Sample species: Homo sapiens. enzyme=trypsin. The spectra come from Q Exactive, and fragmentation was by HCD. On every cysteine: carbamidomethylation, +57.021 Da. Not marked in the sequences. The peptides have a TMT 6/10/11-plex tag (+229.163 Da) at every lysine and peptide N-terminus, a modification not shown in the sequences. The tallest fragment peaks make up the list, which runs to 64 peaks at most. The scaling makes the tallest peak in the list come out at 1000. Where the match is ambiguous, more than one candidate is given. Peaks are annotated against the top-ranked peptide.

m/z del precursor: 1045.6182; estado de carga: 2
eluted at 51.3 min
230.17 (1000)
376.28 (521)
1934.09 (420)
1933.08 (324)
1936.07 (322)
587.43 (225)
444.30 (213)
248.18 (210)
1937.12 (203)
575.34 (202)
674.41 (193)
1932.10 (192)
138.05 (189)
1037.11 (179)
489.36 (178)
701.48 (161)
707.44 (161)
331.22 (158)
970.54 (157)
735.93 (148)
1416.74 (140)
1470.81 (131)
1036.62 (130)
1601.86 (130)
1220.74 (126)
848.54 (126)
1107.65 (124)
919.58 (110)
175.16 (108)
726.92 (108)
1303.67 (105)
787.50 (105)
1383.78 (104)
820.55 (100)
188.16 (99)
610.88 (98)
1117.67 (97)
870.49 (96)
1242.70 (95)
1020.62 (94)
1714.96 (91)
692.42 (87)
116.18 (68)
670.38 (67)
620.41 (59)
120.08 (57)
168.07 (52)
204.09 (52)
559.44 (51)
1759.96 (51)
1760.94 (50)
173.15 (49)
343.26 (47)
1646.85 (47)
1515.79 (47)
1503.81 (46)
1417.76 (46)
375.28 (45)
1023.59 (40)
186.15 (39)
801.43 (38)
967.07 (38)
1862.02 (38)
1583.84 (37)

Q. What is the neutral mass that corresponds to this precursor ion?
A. The expression (m/z − 1.00728) × 2 evaluates to 2089.222 Da.

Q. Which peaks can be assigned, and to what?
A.
120.08  immonium F
230.17  cleaved tag
376.28  y1
489.36  y2
559.44  a1
587.43  b1
610.88  b7 2+
620.41  y3
692.42  b8 2+
701.48  b2
707.44  y4
726.92  b9-H2O 2+
735.93  b9 2+
801.43  b10 2+
820.55  a3
848.54  b3
870.49  y5
919.58  b4
1020.62  b5
1036.62  parent-H2O 2+
1037.11  parent-NH3 2+
1107.65  b6
1220.74  b7
1242.70  y9
1383.78  b8
1470.81  b9
1503.81  y11
1583.84  b10-H2O
1601.86  b10
1714.96  b11

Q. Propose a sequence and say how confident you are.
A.
* KNFATSLYSMIK (firm)